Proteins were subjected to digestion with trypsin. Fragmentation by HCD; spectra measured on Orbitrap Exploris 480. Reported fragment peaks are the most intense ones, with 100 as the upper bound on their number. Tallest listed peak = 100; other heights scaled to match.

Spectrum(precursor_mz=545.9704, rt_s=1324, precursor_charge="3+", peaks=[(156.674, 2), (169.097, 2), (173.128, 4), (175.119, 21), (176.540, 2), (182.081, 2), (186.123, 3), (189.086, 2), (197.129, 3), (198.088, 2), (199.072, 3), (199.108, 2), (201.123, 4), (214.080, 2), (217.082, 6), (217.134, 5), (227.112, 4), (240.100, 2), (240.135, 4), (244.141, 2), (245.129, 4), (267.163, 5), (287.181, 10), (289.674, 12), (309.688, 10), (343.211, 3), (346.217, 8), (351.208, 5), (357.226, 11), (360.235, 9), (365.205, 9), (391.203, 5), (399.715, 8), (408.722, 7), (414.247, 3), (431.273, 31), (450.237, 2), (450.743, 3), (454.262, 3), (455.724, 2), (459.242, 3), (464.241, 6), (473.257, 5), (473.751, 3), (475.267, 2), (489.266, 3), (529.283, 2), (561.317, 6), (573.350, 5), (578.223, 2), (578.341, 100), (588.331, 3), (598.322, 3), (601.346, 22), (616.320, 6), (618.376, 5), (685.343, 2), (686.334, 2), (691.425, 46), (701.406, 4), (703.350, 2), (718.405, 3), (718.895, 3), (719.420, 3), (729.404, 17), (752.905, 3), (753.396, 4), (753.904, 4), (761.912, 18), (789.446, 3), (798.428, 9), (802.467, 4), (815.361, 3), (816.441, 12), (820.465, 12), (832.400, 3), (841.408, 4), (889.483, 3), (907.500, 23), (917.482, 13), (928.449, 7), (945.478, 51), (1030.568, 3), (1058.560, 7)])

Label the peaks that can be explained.
y1 +R 175.12 | y2 +K(cam) 360.24 | y3 +A 431.27 | y4 +F 578.34 | y4++ 289.67 | y5 +I 691.43 | y5++ 346.22 | y6 +E 820.47 | y7 +S 907.50 | y12++ 761.91 | b2 +LS 201.12 | b3 +R 357.23 | b5 +PF 601.35 | b6 +Q 729.40 | b6++ 365.21 | b7 +S 816.44 | b7++ 408.72 | b8 +E 945.48 | b9 +I 1058.56 | y2-NH3 343.21 | y3-NH3 414.25 | y4-NH3 561.32 | y7-H2O 889.48 | y12-H2O++ 752.91 | y12-NH3++ 753.40 | b7-H2O 798.43 | b7-H2O++ 399.72 | b8-NH3 928.45 | b8-H2O++ 464.24 | a2 173.13 | a5 573.35 | a6 701.41 | a8 917.48 | a9 1030.57 | int(SE-CO) 189.09 | int(SE-H2O) 199.07 | int(SE) 217.08 | int(PF-CO) 217.13 | int(SR) 244.14 | int(PF) 245.13 | y12-NH3++ isotope 753.90

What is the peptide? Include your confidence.
LSRPFQSEIFAK(cam)R (90%)

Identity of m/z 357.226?
That peak, m/z 357.226, is b3: the first 3 residues (LSR), charge 1+.

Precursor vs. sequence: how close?
+0.1 ppm, based on a calculated m/z of 545.9704.

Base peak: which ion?
It is y4 at m/z 578.341: the last 4 residues (FAKR), charge 1+.

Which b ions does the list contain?
b2, b3, b5, b6, b7, b8 and b9.